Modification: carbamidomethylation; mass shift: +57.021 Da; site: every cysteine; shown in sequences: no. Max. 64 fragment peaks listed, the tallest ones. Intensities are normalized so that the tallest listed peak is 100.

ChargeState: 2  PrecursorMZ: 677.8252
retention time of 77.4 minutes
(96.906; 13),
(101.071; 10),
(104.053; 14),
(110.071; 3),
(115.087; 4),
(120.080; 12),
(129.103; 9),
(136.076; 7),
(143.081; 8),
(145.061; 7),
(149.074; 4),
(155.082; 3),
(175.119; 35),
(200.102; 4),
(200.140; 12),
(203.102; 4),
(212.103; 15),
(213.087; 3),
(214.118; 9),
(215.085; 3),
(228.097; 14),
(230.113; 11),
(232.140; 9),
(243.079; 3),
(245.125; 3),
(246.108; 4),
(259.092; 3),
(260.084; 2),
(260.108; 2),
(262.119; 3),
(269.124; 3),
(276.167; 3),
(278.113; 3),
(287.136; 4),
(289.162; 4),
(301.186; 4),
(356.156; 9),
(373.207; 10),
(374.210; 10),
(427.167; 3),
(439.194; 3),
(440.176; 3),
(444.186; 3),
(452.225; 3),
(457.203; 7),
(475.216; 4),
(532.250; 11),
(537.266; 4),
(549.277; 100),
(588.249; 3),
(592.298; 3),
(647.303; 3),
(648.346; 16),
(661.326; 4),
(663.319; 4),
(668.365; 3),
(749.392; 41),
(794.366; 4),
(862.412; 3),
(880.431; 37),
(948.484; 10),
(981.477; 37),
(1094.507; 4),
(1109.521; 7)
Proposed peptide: SGTQTMTVPYNR (firm)
Mods: none | Formula: C56H91N17O20S | Precursor error: +0.8 ppm | Matched intensity: 67% | Backbone bonds with an ion: 10 of 11 | Observed mass: 1353.636 Da
Peak identities:
(96.906; 13) <?>,
(101.071; 10) <imm Q>,
(104.053; 14) <imm M>,
(110.071; 3) <?>,
(115.087; 4) <?>,
(120.080; 12) <?>,
(129.103; 9) <?>,
(136.076; 7) <imm Y>,
(143.081; 8) <?>,
(145.061; 7) <b2+>,
(149.074; 4) <?>,
(155.082; 3) <?>,
(175.119; 35) <y1+>,
(200.102; 4) <?>,
(200.140; 12) <?>,
(203.102; 4) <?>,
(212.103; 15) <TQ-H2O internal>,
(213.087; 3) <?>,
(214.118; 9) <?>,
(215.085; 3) <?>,
(228.097; 14) <b3-H2O+>,
(230.113; 11) <TQ internal>,
(232.140; 9) <?>,
(243.079; 3) <?>,
(245.125; 3) <?>,
(246.108; 4) <b3+>,
(259.092; 3) <?>,
(260.084; 2) <?>,
(260.108; 2) <?>,
(262.119; 3) <?>,
(269.124; 3) <GTQ-H2O internal>,
(276.167; 3) <?>,
(278.113; 3) <YN internal>,
(287.136; 4) <GTQ internal>,
(289.162; 4) <y2+>,
(301.186; 4) <?>,
(356.156; 9) <b4-H2O+>,
(373.207; 10) <?>,
(374.210; 10) <?>,
(427.167; 3) <?>,
(439.194; 3) <?>,
(440.176; 3) <?>,
(444.186; 3) <?>,
(452.225; 3) <y3+>,
(457.203; 7) <b5-H2O+>,
(475.216; 4) <b5+>,
(532.250; 11) <y4-NH3+>,
(537.266; 4) <?>,
(549.277; 100) <y4+>,
(588.249; 3) <b6-H2O+>,
(592.298; 3) <?>,
(647.303; 3) <?>,
(648.346; 16) <y5+>,
(661.326; 4) <?>,
(663.319; 4) <?>,
(668.365; 3) <?>,
(749.392; 41) <y6+>,
(794.366; 4) <?>,
(862.412; 3) <?>,
(880.431; 37) <y7+>,
(948.484; 10) <?>,
(981.477; 37) <y8+>,
(1094.507; 4) <?>,
(1109.521; 7) <?>

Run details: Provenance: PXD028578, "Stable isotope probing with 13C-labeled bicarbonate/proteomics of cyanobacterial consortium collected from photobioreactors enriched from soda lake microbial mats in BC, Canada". Derived from Phormidium sp. OSCR. Stable isotope probing with 13C-bicarbonate combined with metaproteomics was used to follow carbon transfer from the cyanobacterium Candidatus Phormidium alkaliphilum to heterotrophic members of an alkaliphilic soda-lake consortium. Cultures from a stirred photobioreactor received 2% 13C bicarbonate under a 16:8 h light:dark cycle. Samples were taken initially and at the end of each day and night over two days. Sample details: material: cell pellet; treatment: 13C-bicarbonate (2% 13C); setting: stirred photobioreactor, 16:8 h light:dark. Proteins were proteolysed with trypsin. Instrument and fragmentation method: Q Exactive, HCD.